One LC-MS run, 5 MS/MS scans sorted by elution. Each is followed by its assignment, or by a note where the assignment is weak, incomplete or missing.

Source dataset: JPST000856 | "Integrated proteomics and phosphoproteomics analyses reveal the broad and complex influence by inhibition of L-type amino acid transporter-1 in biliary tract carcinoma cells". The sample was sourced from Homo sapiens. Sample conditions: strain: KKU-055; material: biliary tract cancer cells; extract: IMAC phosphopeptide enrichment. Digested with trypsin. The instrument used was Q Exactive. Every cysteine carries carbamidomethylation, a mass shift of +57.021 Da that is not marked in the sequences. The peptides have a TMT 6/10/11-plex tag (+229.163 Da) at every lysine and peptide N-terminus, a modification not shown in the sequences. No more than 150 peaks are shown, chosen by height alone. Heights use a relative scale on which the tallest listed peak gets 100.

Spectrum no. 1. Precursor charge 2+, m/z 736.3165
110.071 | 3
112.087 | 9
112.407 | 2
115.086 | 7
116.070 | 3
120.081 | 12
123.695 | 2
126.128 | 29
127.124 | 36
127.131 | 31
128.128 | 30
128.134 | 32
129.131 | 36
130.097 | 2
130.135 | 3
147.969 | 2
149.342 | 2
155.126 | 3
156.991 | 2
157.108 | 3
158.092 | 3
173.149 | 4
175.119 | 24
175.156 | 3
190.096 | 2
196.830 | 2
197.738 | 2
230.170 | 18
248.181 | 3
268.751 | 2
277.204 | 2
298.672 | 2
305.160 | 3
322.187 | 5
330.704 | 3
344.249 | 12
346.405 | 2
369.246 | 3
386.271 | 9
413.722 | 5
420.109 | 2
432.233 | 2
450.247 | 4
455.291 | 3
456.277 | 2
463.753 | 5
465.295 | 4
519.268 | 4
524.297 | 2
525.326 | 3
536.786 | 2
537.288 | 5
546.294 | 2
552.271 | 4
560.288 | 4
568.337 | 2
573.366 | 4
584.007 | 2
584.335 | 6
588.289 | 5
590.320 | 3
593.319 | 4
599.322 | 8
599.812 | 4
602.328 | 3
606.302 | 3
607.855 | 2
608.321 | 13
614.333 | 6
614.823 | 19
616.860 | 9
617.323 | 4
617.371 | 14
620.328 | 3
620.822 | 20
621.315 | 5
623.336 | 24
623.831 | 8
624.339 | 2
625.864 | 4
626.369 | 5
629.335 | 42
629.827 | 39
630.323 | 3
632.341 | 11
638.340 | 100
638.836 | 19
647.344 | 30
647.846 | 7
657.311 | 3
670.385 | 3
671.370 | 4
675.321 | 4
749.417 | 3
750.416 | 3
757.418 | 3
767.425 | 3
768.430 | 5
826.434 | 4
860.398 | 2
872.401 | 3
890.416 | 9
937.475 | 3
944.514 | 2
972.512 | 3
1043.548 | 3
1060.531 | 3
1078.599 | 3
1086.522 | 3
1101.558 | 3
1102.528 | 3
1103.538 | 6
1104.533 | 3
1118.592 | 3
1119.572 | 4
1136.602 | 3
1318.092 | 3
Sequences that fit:
1. RSQS[+79.9663]SS[+79.9663]QFR [0.60]
2. RSQSS[+79.9663]S[+79.9663]QFR [0.20]
3. RSQS[+79.9663]S[+79.9663]SQFR [0.05]
The doubt is over which residue is modified.
Peak assignments, assuming the first:
112.087	imm(R-NH3)
120.081	imm(F)
126.128	reporter
127.124	reporter
127.131	reporter
128.128	reporter
128.134	reporter
129.131	reporter
130.135	reporter
157.108	y1-H2O
158.092	y1-NH3
175.119	y1
230.170	tag ion
305.160	y2-NH3
322.187	y2
386.271	b1
432.233	y3-H2O
450.247	y3
455.291	b2-H2O
456.277	b2-NH3
519.268	y4-H3PO4
573.366	a3
584.335	b3-NH3
606.302	y5-H3PO4
670.385	b4-H3PO4
757.418	b5-H3PO4

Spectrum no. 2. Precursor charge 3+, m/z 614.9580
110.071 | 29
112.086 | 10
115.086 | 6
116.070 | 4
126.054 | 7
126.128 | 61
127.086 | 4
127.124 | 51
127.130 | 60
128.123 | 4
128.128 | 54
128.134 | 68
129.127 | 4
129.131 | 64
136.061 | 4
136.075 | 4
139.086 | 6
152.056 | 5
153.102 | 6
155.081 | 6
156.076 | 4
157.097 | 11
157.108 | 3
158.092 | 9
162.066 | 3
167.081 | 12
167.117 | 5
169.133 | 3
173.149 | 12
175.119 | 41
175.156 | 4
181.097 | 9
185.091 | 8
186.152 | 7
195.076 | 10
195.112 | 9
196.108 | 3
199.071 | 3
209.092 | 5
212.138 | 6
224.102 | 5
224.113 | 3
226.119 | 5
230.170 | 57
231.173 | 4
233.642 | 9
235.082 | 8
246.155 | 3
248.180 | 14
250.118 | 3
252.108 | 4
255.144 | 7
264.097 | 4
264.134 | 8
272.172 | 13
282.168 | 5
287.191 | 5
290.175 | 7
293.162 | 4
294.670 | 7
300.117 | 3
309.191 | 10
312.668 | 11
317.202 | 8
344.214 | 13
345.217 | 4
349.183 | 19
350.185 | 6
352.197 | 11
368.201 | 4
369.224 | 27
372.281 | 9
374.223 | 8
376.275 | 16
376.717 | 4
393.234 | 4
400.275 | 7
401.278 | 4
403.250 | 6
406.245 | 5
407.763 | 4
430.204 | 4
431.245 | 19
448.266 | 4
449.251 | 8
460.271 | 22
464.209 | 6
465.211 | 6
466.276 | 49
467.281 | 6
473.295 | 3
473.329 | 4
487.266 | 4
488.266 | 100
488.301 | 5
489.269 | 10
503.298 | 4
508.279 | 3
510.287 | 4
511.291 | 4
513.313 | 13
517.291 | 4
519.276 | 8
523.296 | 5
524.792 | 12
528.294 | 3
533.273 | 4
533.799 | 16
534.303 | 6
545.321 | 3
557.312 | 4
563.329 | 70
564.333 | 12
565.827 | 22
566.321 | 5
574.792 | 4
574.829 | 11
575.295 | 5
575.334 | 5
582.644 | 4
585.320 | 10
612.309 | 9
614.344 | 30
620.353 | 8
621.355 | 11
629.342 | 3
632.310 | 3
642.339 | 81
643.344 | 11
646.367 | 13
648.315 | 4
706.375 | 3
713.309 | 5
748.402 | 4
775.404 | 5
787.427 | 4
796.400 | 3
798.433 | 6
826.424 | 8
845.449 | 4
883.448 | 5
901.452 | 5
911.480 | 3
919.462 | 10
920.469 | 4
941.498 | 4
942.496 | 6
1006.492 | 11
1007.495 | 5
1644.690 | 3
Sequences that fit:
1. SGGGPGPSGSET[+79.9663]PPPPR [0.98]
PTMs: phosphorylation on T12
Theoretical neutral mass: 1841.8512 Da
Precursor error: +0.5 ppm
Bonds covered: 13 of 16
Peak assignments:
112.086	imm(R-NH3)
126.128	reporter
127.086	internal GP-CO
127.124	reporter
127.130	reporter
128.123	reporter
128.128	reporter
128.134	reporter
129.127	reporter
129.131	reporter
155.081	internal GP
157.097	internal PS-CO
157.108	y1-H2O
158.092	y1-NH3
167.081	internal PS-H2O
167.117	internal PP-CO
175.119	y1
185.091	internal PS
195.112	internal PP
230.170	tag ion
231.173	tag ion iso1
233.642	y4^2+
255.144	y2-NH3
272.172	y2
282.168	y5^2+
317.202	b1
352.197	y3-NH3
369.224	y3
374.223	b2
403.250	a3
431.245	b3
448.266	y4-H2O
449.251	y4-NH3
460.271	a4
466.276	y4
467.281	y4 iso1
488.266	b4
489.269	b4 iso1
563.329	y5
564.333	y5 iso1
585.320	b5
614.344	a6
642.339	b6
643.344	b6 iso1
646.367	y6-H3PO4
775.404	y7-H3PO4
798.433	a8
826.424	b8
883.448	b9
919.462	y9-H3PO4
920.469	y9-H3PO4 iso1
1006.492	y10-H3PO4
1007.495	y10-H3PO4 iso1

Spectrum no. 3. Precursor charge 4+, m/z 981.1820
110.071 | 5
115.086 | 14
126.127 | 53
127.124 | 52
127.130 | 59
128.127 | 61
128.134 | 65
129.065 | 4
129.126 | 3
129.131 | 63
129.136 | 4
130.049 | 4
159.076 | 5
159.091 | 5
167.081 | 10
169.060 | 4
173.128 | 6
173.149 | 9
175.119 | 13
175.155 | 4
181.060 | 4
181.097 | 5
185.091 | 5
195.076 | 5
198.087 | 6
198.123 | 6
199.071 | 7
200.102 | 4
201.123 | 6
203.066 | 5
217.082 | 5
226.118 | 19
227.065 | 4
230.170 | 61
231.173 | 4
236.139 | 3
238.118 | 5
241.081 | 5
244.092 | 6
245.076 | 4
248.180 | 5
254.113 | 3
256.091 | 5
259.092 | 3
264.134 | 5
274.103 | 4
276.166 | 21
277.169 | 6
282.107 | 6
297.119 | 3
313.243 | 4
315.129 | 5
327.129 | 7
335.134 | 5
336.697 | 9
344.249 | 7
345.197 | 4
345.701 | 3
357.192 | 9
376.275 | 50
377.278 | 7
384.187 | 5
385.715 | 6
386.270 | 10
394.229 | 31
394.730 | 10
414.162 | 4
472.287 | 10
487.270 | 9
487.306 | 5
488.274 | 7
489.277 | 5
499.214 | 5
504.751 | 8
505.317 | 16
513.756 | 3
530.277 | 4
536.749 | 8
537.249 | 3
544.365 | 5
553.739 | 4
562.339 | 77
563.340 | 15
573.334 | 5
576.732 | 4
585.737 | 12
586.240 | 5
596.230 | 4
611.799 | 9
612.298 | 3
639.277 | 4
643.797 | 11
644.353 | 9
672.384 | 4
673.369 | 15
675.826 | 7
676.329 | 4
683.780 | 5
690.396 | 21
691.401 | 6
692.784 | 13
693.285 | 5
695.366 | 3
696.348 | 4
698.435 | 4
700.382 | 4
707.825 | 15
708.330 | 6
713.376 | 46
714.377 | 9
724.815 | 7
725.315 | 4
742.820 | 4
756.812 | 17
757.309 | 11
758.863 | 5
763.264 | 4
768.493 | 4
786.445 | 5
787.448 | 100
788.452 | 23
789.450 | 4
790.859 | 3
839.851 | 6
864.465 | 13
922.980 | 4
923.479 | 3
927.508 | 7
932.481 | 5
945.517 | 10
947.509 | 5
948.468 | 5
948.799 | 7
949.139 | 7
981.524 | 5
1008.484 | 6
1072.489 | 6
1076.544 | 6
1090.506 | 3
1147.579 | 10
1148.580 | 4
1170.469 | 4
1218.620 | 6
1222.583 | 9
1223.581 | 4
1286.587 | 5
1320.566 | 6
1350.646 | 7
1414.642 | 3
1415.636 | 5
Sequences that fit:
1. REES[+79.9663]PM[+15.9949]DVDQPS[+79.9663]PSAQDTQSIASDGTPQGEK [0.90]
PTMs: phosphorylation on S4, oxidation on M6 and phosphorylation on S12
Theoretical neutral mass: 3920.7066 Da
Precursor error: -2.0 ppm
Bonds covered: 13 of 30
Peak assignments:
126.127	reporter
127.124	reporter
127.130	reporter
128.127	reporter
128.134	reporter
129.126	reporter
129.131	reporter
129.136	reporter
159.076	internal SA
167.081	internal PS-H2O
173.128	internal SI-CO
185.091	internal PS
198.123	internal QP-CO
199.071	internal DT-H2O
200.102	internal AQ
201.123	internal SI
203.066	internal SD
217.082	internal DT
226.118	internal QP
230.170	tag ion
231.173	tag ion iso1
241.081	internal EE-H2O
244.092	internal DQ
256.091	internal ASD-H2O
259.092	internal EE
274.103	internal ASD
315.129	internal AQD
336.697	y4-H2O^2+
357.192	b4-H3PO4^2+
376.275	y1
377.278	y1 iso1
384.187	internal PSAQ
385.715	y5-NH3^2+
386.270	b1
394.229	y5^2+
394.730	y5^2+ iso1
487.306	y2-H2O
499.214	internal PSAQD
505.317	y2
536.749	b7-H3PO4^2+
537.249	b7-H3PO4^2+ iso1
562.339	y3
563.340	y3 iso1
576.732	b7-H2O^2+
585.737	b7^2+
586.240	b7^2+ iso1
643.797	b9-H3PO4^2+
644.353	b3
672.384	y4-H2O
673.369	y4-NH3
683.780	b9-H2O^2+
690.396	y4
691.401	y4 iso1
692.784	b9^2+
693.285	b9^2+ iso1
707.825	b10-H3PO4^2+
708.330	b10-H3PO4^2+ iso1
713.376	b4-H3PO4
714.377	b4-H3PO4 iso1
756.812	b10^2+
757.309	b10^2+ iso1
787.448	y5
788.452	y5 iso1
789.450	y5 iso2
839.851	b12-H3PO4^2+
927.508	y7-H2O
945.517	y7
1072.489	b7-H3PO4
1147.579	y9
1148.580	y9 iso1
1170.469	b7
1218.620	y10
1286.587	b9-H3PO4
1320.566	b9-CH4SO
1414.642	b10-H3PO4
1415.636	b10-H3PO4 iso1

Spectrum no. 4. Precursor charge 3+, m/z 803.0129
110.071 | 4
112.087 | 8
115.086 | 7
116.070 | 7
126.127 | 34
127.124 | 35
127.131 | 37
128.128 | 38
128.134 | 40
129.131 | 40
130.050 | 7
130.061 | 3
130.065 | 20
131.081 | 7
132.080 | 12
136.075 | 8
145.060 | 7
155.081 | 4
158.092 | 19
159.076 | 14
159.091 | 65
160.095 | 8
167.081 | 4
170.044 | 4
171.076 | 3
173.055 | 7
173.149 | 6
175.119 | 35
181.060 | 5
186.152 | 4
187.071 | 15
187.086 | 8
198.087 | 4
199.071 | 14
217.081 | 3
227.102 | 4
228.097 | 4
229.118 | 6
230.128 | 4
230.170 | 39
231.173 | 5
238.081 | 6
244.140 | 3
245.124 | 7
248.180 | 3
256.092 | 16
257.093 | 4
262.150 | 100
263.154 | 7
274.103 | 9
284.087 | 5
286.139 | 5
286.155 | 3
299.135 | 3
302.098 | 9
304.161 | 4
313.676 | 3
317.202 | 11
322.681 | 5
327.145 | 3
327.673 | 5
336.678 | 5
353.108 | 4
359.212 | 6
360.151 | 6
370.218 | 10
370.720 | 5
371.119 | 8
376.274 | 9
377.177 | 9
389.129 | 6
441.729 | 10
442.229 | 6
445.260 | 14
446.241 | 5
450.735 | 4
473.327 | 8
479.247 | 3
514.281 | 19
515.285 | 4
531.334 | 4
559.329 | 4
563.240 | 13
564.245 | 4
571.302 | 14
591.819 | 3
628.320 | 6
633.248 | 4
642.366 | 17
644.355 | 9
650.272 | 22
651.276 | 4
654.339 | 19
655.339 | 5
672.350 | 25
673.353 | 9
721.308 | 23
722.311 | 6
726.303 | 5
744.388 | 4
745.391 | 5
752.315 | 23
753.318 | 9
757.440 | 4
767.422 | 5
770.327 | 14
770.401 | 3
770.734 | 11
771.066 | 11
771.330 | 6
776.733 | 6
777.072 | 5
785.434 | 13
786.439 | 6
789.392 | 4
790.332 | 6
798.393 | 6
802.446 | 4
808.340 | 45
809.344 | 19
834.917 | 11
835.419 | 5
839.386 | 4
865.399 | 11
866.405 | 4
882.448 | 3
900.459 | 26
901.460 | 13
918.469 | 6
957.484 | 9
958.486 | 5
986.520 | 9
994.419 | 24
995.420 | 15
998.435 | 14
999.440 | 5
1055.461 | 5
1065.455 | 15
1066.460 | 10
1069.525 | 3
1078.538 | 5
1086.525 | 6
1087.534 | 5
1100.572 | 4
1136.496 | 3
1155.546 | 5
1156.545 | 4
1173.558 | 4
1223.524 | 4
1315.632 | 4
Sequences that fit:
1. SQS[+79.9663]GTLDGESAAWSASGEDSR [0.99]
PTMs: phosphorylation on S3
Theoretical neutral mass: 2406.0175 Da
Precursor error: -0.3 ppm
Bonds covered: 16 of 20
Peak assignments:
112.087	imm(R-NH3)
126.127	reporter
127.124	reporter
127.131	reporter
128.128	reporter
128.134	reporter
129.131	reporter
131.081	internal GT-CO
145.060	internal SG
158.092	y1-NH3
159.076	internal GT
159.091	imm(W)
160.095	imm(W) iso1
173.055	internal DG
175.119	y1
187.071	internal GE
199.071	internal ES-H2O
217.081	internal ES
229.118	internal LD
230.170	tag ion
231.173	tag ion iso1
244.140	y2-H2O
245.124	y2-NH3
256.092	internal GES-H2O
262.150	y2
263.154	y2 iso1
274.103	internal GES
284.087	internal DGE-H2O
286.139	internal LDG
302.098	internal DGE
317.202	b1
360.151	y3-NH3
377.177	y3
389.129	internal DGES
445.260	b2
514.281	b3-H3PO4
515.285	b3-H3PO4 iso1
563.240	y5
564.245	y5 iso1
571.302	b4-H3PO4
633.248	y6-NH3
650.272	y6
651.276	y6 iso1
672.350	b5-H3PO4
673.353	b5-H3PO4 iso1
721.308	y7
722.311	y7 iso1
752.315	b5-H2O
753.318	b5-H2O iso1
770.327	b5
785.434	b6-H3PO4
786.439	b6-H3PO4 iso1
790.332	y8-H2O
808.340	y8
809.344	y8 iso1
865.399	b6-H2O
866.405	b6-H2O iso1
900.459	b7-H3PO4
901.460	b7-H3PO4 iso1
957.484	b8-H3PO4
958.486	b8-H3PO4 iso1
994.419	y9
995.420	y9 iso1
998.435	b7
999.440	b7 iso1
1055.461	b8
1065.455	y10
1066.460	y10 iso1
1086.525	b9-H3PO4
1087.534	b9-H3PO4 iso1
1136.496	y11
1173.558	b10-H3PO4
1223.524	y12
1315.632	b12-H3PO4

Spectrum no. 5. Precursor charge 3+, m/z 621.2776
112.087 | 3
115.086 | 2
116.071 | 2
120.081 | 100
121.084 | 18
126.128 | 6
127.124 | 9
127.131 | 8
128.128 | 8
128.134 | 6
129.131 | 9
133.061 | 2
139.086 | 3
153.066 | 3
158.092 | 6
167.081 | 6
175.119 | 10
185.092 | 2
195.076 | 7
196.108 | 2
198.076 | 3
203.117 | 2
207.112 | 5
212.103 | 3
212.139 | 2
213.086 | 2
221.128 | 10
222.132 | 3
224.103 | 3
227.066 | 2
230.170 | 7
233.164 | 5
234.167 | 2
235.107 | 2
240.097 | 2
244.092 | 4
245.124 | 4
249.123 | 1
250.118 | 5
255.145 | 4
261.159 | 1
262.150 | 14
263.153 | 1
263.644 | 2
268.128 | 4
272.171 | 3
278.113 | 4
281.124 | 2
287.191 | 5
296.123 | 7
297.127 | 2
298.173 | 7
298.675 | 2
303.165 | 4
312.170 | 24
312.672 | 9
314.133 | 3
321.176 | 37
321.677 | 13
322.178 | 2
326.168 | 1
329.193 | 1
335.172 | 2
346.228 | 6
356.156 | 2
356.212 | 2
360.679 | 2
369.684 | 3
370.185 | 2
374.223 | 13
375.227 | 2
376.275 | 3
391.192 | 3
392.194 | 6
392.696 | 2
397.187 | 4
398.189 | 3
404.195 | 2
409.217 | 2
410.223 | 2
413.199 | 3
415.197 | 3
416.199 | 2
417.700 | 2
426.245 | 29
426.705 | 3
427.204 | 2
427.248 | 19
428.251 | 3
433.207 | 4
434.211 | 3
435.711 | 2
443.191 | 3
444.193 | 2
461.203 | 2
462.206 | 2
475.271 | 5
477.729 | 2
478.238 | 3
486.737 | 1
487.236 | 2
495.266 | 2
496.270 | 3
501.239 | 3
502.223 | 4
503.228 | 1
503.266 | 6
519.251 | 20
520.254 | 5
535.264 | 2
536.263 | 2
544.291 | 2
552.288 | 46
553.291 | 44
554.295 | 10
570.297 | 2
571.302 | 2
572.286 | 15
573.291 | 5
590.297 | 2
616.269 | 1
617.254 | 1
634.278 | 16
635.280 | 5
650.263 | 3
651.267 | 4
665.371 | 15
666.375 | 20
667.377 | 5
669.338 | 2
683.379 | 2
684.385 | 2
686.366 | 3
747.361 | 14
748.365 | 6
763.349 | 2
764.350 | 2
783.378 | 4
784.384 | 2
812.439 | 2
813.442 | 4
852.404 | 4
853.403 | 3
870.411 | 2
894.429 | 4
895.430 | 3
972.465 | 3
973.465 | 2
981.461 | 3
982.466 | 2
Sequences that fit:
1. GSES[+79.9663]PNSFLDQESR [0.99]
PTMs: phosphorylation on S4
Theoretical neutral mass: 1860.8094 Da
Precursor error: +0.8 ppm
Bonds covered: 11 of 13
Peak assignments:
112.087	imm(R-NH3)
120.081	imm(F)
121.084	imm(F) iso1
126.128	reporter
127.124	reporter
127.131	reporter
128.128	reporter
128.134	reporter
129.131	reporter
158.092	y1-NH3
175.119	y1
230.170	tag ion
245.124	y2-NH3
262.150	y2
263.153	y2 iso1
287.191	b1
346.228	a2
356.212	b2-H2O
374.223	b2
375.227	b2 iso1
391.192	y3
475.271	a3
501.239	y4-H2O
502.223	y4-NH3
503.228	y4-NH3 iso1
503.266	b3
519.251	y4
520.254	y4 iso1
572.286	b4-H3PO4
573.291	b4-H3PO4 iso1
616.269	y5-H2O
617.254	y5-NH3
634.278	y5
635.280	y5 iso1
669.338	b5-H3PO4
747.361	y6
748.365	y6 iso1
783.378	b6-H3PO4
784.384	b6-H3PO4 iso1
870.411	b7-H3PO4
894.429	y7
895.430	y7 iso1
981.461	y8
982.466	y8 iso1